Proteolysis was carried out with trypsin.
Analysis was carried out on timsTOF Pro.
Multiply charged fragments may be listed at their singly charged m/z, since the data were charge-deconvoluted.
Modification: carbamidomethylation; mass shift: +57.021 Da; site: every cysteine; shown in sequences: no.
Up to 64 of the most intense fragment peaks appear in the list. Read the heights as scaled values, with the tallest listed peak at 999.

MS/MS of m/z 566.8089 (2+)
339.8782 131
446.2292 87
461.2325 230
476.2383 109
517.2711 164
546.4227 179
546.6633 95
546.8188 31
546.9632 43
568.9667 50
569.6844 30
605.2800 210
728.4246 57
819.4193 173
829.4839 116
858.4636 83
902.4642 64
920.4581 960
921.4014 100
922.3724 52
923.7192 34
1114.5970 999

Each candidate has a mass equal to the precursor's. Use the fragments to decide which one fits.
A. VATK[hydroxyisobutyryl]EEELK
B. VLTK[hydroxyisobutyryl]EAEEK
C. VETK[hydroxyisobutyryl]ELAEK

VLTK[hydroxyisobutyryl]EAEEK (B). Matching the b and y ions to the spectrum gives 1 for A, 6 for B and 1 for C.

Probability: 0.90
Peak annotations: 476.2383 [y4] | 517.2711 [y8++] | 605.2800 [y5] | 728.4246 [b6] | 819.4193 [y6] | 902.4642 [y7-H2O] | 920.4581 [y7]